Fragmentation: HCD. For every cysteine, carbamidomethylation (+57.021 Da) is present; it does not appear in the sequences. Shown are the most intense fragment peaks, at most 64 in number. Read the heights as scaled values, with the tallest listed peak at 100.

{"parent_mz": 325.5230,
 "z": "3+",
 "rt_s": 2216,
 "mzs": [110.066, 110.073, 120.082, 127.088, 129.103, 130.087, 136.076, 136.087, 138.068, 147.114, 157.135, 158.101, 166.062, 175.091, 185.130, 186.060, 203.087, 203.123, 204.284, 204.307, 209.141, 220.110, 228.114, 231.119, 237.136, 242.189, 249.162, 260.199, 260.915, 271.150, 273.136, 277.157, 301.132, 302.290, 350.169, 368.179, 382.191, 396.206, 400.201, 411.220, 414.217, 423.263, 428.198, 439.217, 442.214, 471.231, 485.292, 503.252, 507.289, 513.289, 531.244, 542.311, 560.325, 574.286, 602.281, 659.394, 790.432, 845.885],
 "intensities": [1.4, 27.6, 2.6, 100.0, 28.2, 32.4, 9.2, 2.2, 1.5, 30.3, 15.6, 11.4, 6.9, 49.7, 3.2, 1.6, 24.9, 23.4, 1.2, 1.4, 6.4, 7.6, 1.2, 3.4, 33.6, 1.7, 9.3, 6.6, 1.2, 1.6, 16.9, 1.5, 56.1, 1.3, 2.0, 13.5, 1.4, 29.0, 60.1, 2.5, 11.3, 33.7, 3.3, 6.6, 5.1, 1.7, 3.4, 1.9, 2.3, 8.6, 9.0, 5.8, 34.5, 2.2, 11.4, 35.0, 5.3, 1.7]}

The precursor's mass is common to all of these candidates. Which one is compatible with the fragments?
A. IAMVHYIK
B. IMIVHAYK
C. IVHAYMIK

Answer: A (IAMVHYIK). Series b and y, matched ions: 7 for A, 1 for B and 2 for C.

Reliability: confident
Assigned peaks:
mz,ion
110.073,immonium H
129.103,y(1)-H2O
130.087,y(1)-NH3
136.076,immonium Y
147.114,y(1)
157.135,a(2)
185.130,b(2)
242.189,y(2)-H2O
260.199,y(2)
368.179,int. MVH
400.201,int. VHY
414.217,int. HYI
423.263,y(3)
439.217,int. AMVH
513.289,int. VHYI
531.244,int. MVHY
542.311,y(4)-H2O
560.325,y(4)
659.394,y(5)
790.432,y(6)